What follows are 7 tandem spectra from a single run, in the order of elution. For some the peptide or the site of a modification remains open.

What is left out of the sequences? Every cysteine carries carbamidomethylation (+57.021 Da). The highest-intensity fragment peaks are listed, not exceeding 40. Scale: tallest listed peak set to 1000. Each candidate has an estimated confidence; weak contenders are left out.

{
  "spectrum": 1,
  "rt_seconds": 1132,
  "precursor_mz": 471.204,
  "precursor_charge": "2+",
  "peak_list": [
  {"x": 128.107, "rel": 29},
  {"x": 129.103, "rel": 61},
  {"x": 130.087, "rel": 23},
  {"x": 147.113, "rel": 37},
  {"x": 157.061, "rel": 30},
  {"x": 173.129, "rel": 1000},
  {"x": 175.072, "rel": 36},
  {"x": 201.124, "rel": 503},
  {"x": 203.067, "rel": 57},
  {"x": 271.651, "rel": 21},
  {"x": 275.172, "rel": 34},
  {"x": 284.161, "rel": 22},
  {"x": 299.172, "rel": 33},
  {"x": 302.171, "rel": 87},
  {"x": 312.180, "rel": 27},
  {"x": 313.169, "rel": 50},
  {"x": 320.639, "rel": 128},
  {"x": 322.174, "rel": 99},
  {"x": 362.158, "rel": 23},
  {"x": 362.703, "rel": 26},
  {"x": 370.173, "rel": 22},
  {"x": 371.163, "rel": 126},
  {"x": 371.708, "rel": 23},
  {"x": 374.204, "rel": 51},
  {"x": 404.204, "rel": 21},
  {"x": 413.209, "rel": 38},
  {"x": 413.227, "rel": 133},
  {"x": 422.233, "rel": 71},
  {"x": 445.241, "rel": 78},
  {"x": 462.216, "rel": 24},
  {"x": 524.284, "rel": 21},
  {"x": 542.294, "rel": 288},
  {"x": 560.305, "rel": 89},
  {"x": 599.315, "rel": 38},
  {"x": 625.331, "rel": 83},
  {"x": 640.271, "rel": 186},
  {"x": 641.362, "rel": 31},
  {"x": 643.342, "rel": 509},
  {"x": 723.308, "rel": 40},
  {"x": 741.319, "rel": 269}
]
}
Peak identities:
129.103 y1-18
203.067 b2
147.113 y1
175.072 a2
275.172 y3
641.362 y7-98
130.087 y1-17
370.173 y7(2+)
Match: SDTS[Phospho]PVAGK - likely; else SDT[Phospho]SPVAGK - long shot
Too few site-determining ions to place the modification firmly.
Taxon: Homo sapiens
Neutral mass: 940.393 Da

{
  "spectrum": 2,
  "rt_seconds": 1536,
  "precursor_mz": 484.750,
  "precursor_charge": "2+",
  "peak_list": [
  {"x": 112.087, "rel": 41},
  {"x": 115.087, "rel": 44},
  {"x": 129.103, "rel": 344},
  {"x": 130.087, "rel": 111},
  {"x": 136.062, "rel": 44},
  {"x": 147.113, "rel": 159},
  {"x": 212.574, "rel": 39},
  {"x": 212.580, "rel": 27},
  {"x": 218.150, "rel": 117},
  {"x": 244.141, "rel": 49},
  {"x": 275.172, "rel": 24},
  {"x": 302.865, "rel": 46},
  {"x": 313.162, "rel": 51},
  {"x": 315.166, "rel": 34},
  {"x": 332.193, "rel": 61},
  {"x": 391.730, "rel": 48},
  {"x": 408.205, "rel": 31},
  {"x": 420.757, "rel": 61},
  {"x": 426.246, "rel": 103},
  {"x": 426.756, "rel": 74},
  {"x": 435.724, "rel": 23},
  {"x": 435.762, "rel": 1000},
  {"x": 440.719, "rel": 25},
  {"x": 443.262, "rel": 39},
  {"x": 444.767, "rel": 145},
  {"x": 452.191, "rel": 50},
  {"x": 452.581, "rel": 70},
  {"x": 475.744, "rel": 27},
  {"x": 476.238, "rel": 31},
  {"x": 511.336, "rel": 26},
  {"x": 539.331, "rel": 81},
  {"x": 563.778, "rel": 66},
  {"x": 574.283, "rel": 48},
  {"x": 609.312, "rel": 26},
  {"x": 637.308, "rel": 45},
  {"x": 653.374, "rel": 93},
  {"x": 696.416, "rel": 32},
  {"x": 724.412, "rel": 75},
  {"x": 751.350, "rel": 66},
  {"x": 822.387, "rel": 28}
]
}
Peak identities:
435.762 p-98(2+)
129.103 y1-18
147.113 y1
218.150 y2
130.087 y1-17
426.246 b4-98
653.374 b6-98
539.331 b5-98
724.412 b7-98
751.350 b6
332.193 y3
313.162 b3-98
244.141 b2
637.308 b5
112.087 imm(R-17)
315.166 y3-17
476.238 p-17(2+)
822.387 b7
475.744 p-18(2+)
609.312 a5
Match: RSS[Phospho]LLNAK - likely; else RSS[Phospho]ILNAK - long shot; else RS[Phospho]SLLNAK - long shot
Neutral mass: 967.485 Da

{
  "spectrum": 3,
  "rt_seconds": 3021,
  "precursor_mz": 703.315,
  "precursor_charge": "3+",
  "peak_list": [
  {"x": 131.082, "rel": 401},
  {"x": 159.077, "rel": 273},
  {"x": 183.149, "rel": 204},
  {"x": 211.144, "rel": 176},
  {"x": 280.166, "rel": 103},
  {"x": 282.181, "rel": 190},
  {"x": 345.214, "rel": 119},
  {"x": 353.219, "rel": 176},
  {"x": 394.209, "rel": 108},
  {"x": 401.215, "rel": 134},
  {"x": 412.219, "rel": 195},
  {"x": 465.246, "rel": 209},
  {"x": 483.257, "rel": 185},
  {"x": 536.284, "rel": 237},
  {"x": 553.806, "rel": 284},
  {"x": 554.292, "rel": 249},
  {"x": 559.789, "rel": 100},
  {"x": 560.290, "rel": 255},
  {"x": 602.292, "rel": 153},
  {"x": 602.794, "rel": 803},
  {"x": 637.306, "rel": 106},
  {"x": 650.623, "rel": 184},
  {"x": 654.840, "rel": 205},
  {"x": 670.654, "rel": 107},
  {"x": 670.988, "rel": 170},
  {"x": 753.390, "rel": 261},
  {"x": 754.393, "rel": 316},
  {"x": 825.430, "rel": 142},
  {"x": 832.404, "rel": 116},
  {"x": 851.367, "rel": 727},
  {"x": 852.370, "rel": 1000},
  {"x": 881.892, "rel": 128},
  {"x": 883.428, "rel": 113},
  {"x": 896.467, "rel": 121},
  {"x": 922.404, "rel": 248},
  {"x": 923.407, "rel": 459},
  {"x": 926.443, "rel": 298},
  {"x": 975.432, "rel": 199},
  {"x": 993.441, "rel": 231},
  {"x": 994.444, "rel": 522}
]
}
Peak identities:
923.407 y15-17(2+)
131.082 a2
926.443 y16-98(2+)
159.077 b2
975.432 y16(2+)
650.623 y16(3+)
670.988 p-98(3+) M+1
401.215 y3
832.404 y14-98(2+)
670.654 p-98(3+)
Match: SASTNCLRPDTSLHS[Phospho]PER - long shot; else SASTNCLRPDT[Phospho]SLHSPER - long shot; else SASTNCLRPDTS[Phospho]LHSPER - long shot
Too few site-determining ions to place the modification firmly.
Neutral mass: 2106.923 Da

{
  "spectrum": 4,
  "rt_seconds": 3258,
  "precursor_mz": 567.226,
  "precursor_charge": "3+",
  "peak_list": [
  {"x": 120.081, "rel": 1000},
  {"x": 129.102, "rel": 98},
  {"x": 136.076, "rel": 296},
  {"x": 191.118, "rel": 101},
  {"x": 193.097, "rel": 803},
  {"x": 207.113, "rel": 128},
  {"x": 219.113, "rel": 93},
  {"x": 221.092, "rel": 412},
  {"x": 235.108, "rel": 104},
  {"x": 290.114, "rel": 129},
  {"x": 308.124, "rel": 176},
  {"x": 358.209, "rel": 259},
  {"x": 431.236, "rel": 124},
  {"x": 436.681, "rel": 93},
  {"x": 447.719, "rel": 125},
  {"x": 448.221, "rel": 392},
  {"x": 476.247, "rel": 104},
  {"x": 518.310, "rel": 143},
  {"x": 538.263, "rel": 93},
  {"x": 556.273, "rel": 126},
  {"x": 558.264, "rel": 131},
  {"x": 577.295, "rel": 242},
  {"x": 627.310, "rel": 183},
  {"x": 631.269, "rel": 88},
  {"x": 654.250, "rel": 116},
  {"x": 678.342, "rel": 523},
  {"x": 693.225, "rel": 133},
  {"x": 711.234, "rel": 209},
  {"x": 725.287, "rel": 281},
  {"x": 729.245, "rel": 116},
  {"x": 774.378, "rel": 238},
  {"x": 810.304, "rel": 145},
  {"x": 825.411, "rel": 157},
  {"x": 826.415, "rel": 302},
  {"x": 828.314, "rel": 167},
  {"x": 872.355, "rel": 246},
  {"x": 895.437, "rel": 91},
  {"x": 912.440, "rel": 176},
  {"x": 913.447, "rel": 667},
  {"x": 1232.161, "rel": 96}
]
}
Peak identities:
120.081 imm(F)
725.287 y7
358.209 y4
872.355 y8
774.378 y8-98
711.234 b7-18
627.310 y7-98
828.314 b8
810.304 b8-18
556.273 y6-98
654.250 y6
729.245 b7
129.102 y1-18
436.681 y8(2+)
631.269 b7-98
Match: KDSGS[Phospho]SSVFAES[Phospho]PGGK - toss-up; else KDS[Phospho]GSSSVFAES[Phospho]PGGK - long shot; else KDSGSS[Phospho]SVFAES[Phospho]PGGK - long shot
Too few site-determining ions to place the modification firmly.
Taxon: Homo sapiens
Neutral mass: 1698.656 Da
Probably co-isolated: GYSFTTTAER/2 at m/z 566.77, with b2 221.092, b3 308.124, y4 476.247, y5 577.295, y6 678.342, y7 825.411, y8 912.440

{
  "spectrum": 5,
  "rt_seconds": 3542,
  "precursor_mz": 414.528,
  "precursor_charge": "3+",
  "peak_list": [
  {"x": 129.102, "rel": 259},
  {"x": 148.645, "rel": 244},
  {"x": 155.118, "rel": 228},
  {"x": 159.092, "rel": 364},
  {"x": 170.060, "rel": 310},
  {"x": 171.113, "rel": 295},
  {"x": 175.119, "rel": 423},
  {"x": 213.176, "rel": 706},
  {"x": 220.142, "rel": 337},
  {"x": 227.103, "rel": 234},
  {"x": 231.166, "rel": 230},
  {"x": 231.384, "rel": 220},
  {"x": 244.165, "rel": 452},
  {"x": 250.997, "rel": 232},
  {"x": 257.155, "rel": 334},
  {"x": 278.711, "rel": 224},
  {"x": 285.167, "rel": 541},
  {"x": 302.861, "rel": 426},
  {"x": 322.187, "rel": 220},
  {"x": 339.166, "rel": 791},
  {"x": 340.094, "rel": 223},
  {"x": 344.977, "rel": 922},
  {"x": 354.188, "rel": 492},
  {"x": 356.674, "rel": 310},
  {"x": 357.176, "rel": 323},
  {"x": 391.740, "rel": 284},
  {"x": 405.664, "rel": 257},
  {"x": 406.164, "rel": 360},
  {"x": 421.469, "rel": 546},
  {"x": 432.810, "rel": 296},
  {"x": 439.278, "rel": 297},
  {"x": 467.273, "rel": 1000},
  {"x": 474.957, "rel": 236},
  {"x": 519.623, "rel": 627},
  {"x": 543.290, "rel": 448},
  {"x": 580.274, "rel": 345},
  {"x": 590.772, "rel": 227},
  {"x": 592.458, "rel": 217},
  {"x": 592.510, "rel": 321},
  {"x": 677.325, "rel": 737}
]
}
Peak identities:
467.273 b4-98
339.166 y5(2+)
677.325 y5
285.167 b2
354.188 b3-98
175.119 y1
580.274 y4
322.187 y2
Match: RQS[Phospho]IPEEFR - near certain
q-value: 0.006
Taxon: Homo sapiens
Neutral mass: 1240.562 Da
Stretches of unproven order: R1-Q2, S3-I4

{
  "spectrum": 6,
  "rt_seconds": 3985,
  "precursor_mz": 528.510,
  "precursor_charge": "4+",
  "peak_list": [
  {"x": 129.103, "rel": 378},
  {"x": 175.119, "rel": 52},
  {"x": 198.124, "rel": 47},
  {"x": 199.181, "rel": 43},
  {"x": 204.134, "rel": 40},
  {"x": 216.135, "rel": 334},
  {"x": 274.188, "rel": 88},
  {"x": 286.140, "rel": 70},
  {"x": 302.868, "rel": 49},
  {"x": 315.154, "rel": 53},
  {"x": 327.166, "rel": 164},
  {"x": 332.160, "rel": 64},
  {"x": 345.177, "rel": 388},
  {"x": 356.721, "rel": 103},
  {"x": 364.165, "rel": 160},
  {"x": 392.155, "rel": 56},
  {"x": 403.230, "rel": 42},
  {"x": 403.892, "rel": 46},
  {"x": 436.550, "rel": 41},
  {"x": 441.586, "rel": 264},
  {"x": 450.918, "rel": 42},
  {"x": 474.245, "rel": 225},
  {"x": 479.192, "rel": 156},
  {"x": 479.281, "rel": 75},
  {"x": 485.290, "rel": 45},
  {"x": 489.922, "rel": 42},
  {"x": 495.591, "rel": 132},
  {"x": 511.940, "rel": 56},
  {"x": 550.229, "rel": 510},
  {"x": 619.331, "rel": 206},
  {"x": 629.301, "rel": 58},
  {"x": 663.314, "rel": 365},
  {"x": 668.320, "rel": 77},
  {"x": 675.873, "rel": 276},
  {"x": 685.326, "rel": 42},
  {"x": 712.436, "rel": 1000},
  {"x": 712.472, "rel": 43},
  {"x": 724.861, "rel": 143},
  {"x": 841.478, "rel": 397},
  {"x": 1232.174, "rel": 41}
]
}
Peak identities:
550.229 y5
129.103 y1-18
663.314 y6
675.873 b12-98(2+)
619.331 b11-98(2+)
364.165 y3
479.192 y4
724.861 b12(2+)
668.320 b11(2+)
332.160 y6(2+)
392.155 b6(2+)
685.326 b6-98
204.134 y2
Match: TDS[Phospho]RDKPLKDVIIADCGK - toss-up; else T[Phospho]DSRDKPLKDVIIADCGK - toss-up
Too few site-determining ions to place the modification firmly.
Taxon: Homo sapiens
Neutral mass: 2110.011 Da

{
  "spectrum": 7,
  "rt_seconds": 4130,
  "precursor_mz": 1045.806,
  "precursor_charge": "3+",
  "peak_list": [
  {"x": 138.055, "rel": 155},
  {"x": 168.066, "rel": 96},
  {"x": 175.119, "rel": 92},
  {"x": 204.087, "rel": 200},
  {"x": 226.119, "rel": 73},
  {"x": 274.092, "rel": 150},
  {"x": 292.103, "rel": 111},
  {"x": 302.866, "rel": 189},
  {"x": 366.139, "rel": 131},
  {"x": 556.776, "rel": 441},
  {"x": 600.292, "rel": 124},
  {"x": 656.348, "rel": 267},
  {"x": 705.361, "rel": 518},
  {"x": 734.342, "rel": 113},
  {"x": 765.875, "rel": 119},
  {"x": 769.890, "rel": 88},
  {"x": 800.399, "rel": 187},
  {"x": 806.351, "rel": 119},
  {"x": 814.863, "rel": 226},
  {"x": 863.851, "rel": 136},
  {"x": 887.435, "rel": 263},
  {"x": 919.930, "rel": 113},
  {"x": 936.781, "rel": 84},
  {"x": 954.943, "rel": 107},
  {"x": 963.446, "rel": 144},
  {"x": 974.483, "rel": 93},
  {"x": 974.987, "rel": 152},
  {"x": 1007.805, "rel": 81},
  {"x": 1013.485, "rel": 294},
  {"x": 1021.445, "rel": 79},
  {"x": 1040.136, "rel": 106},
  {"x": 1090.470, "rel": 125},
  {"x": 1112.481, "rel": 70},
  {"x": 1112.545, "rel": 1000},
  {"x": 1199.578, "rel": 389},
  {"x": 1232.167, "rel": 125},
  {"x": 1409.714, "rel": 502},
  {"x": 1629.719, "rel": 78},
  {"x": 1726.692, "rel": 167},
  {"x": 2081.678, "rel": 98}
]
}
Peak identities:
1112.545 y10
705.361 y13(2+)
1409.714 y13
556.776 y10(2+)
1199.578 y11
656.348 y5
887.435 y8
814.863 b15-98(2+)
800.399 y7
1726.692 b15
974.987 y18(2+) M+1
963.446 b18-98(2+)
863.851 b15(2+)
1090.470 b10-98
600.292 y11(2+)
919.930 b17-98(2+)
1040.136 p-17(3+)
974.483 y18(2+)
175.119 y1
1021.445 b9
226.119 PQ internal
Match: SGS[Phospho]PSQQRLS[Phospho]PQGQQPLSPQSGSPQQQR - toss-up; else SGSPS[Phospho]QQRLS[Phospho]PQGQQPLSPQSGSPQQQR - long shot; else S[Phospho]GSPSQQRLS[Phospho]PQGQQPLSPQSGSPQQQR - long shot
Too few site-determining ions to place the modification firmly.
Taxon: Homo sapiens
Neutral mass: 3134.396 Da

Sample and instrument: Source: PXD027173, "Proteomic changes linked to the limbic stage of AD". Sample origin: Homo sapiens. Postmortem brain regions affected in the limbic stage of Alzheimer's disease (Braak III-IV) were compared with control brains by global proteomics, acetylation stoichiometry and phosphoproteomics. The regions are total hippocampus, CA1, entorhinal cortex and perirhinal cortex. Only 7 runs are deposited here, all from Alzheimer's disease tissue, mostly phosphoproteome runs. Conditions of this sample: material: brain tissue, entorhinal cortex; clinical group: Alzheimer's disease (Braak stage III-IV); extract: Fe(III)-IMAC phosphopeptide enrichment. Enzyme used for proteolysis: trypsin. Spectra were acquired by HCD fragmentation; the instrument was Q Exactive HF.